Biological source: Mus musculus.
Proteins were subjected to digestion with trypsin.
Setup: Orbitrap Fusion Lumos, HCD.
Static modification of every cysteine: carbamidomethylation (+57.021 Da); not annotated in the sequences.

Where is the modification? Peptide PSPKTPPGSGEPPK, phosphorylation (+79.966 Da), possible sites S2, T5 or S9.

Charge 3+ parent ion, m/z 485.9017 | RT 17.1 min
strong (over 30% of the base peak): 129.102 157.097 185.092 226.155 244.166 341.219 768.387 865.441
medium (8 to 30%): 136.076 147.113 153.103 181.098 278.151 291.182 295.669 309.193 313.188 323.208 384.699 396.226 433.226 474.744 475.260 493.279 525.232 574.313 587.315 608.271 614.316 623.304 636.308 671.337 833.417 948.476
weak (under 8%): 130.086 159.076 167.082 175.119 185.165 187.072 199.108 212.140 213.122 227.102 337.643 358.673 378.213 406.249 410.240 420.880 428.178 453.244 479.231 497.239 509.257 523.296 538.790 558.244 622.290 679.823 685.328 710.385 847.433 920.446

Judged by b(2) at 185.092, b(4) at 410.240 and y(12) 2+ at 636.308, the fit is to T5 and not to S2. Checked against y(9) 2+ at 433.226, y(8) at 768.387 and y(9) at 865.441: T5 fits, no fit for S9. site: T5 | peptide: PSPKT(ph)PPGSGEPPK.

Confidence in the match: almost certain
Ion assignments: {"147.11": "y(1)", "244.17": "y(2)", "341.22": "y(3)", "614.32": "y(6)", "671.34": "y(7)", "768.39": "y(8)", "384.70": "y(8) 2+", "865.44": "y(9)", "433.23": "y(9) 2+", "636.31": "y(12) 2+", "679.82": "y(13) 2+", "185.09": "b(2)", "410.24": "b(4)", "558.24": "b(11) 2+", "129.10": "y(1)-H2O", "130.09": "y(1)-NH3", "226.16": "y(2)-H2O", "323.21": "y(3)-H2O", "847.43": "y(9)-H2O", "948.48": "y(10)-H3PO4", "474.74": "y(10)-H3PO4 2+", "538.79": "y(11)-H3PO4 2+", "587.32": "y(12)-H3PO4 2+", "167.08": "b(2)-H2O", "493.28": "b(5)-H3PO4", "295.67": "b(6)-H3PO4 2+", "509.26": "b(11)-H3PO4 2+", "157.10": "a(2)", "453.24": "prec-H3PO4 3+", "159.08": "internal GE-CO", "187.07": "internal GE", "199.11": "internal EP-CO", "227.10": "internal EP", "313.19": "internal SPK", "428.18": "internal PGSGE", "525.23": "internal PPGSGE"}